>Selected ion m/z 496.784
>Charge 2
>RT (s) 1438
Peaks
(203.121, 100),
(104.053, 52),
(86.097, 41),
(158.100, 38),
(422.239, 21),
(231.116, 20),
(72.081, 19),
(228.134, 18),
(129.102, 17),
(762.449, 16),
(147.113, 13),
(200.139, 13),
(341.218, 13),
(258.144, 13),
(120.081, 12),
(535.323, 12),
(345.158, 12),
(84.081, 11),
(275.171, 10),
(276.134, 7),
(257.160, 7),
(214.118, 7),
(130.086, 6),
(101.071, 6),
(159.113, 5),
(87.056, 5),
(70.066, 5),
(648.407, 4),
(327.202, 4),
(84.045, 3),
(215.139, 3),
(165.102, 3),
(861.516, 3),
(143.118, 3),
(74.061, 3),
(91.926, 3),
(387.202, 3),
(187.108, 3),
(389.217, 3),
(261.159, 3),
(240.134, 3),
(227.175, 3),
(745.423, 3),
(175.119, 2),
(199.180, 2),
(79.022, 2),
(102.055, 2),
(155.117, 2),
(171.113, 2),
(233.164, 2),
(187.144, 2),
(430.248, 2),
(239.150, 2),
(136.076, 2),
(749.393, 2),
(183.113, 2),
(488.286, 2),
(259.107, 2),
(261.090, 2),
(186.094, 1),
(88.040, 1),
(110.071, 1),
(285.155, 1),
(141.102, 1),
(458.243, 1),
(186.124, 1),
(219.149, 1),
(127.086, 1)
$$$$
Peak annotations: 147.11 -> y1 +K | 275.17 -> y2 +Q | 422.24 -> y3 +F | 535.32 -> y4 +I | 648.41 -> y5 +I | 762.45 -> y6 +N | 861.52 -> y7 +V | 231.12 -> b2 +MV | 345.16 -> b3 +N | 458.24 -> b4 +I | 129.10 -> y1-H2O | 130.09 -> y1-NH3 | 257.16 -> y2-H2O | 258.14 -> y2-NH3 | 745.42 -> y6-NH3 | 203.12 -> a2 | 430.25 -> a4 | 186.12 -> internal VN-CO | 199.18 -> internal II-CO | 200.14 -> internal NI-CO | 214.12 -> internal VN | 227.18 -> internal II | 228.13 -> internal NI | 233.16 -> internal IF-CO | 261.16 -> internal IF | 276.13 -> internal FQ | 327.20 -> internal VNI | 341.22 -> internal NII | 389.22 -> internal IFQ | 488.29 -> internal NIIF | 72.08 -> V immonium | 84.05 -> Q-NH3 immonium | 84.08 -> K-NH3 immonium | 86.10 -> L/I immonium | 87.06 -> N immonium | 101.07 -> Q immonium | 104.05 -> M immonium | 120.08 -> F immonium
Match: MVNIIFQK
Confidence: 99%
Molecular formula: C46H77N11O11S | Calculated mass: 991.5525 Da | Share of listed intensity explained: 82% | Cleavages seen: 7 of 7 | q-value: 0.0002 | Taxon: Acetivibrio thermocellus | Neutral mass: 991.553 Da | Order not fixed by the main ion series: none

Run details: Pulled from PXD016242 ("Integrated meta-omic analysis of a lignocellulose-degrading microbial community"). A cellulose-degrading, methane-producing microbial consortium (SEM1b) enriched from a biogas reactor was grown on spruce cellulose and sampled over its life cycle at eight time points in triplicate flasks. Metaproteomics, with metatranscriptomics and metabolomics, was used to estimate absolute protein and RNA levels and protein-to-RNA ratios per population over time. Enzymatic digestion was performed using trypsin. Recorded with HCD fragmentation (instrument: Q Exactive).